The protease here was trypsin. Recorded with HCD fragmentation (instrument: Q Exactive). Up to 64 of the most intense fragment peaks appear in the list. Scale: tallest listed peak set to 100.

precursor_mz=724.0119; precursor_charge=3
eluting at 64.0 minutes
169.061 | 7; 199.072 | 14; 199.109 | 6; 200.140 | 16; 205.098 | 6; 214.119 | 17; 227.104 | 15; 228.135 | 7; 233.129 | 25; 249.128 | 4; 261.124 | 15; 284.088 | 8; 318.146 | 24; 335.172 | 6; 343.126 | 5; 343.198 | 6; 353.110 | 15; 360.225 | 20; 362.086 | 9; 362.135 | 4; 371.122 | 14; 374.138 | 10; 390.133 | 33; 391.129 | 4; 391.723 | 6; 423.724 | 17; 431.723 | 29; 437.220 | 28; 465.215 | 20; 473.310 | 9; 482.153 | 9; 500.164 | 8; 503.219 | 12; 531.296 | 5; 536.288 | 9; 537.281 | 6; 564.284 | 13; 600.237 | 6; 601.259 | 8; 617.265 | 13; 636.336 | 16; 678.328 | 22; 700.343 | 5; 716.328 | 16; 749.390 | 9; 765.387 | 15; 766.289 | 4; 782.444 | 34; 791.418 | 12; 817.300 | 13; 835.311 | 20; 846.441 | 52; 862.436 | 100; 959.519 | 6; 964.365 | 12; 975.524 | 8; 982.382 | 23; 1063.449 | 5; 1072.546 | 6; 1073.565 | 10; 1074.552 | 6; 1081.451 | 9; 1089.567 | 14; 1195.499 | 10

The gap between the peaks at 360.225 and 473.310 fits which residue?
The spacing of 113.085 matches leucine or isoleucine (L/I), whose residue mass is 113.084.

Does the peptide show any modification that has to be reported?
Yes, this peptide carries dioxidation on M15.

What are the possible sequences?
EGDSEPYGFVNLPEM(diox)INVK (90%)

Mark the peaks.
* 169.06 = b_2-H2O
* 284.09 = b_3-H2O
* 318.15 = PYG internal
* 343.20 = y_3-NH3
* 360.23 = y_3
* 371.12 = b_4-H2O
* 390.13 = PEM(diox) internal
* 431.72 = y_7²⁺
* 465.22 = PYGF internal
* 473.31 = y_4
* 500.16 = b_5-H2O
* 503.22 = LPEM(diox) internal
* 564.28 = PYGFV internal
* 617.27 = PEM(diox)IN internal
* 636.34 = y_5
* 678.33 = PYGFVN internal
* 716.33 = PEM(diox)INV internal
* 765.39 = y_6
* 817.30 = b_8-H2O
* 835.31 = b_8
* 862.44 = y_7
* 964.37 = b_9-H2O
* 975.52 = y_8
* 982.38 = b_9
* 1063.45 = b_10-H2O
* 1072.55 = y_9-NH3
* 1081.45 = b_10
* 1089.57 = y_9
* 1195.50 = b_11

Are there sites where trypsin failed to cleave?
None were missed.

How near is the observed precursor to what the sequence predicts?
Against the calculated m/z of 724.0051, the error is +9.3 ppm.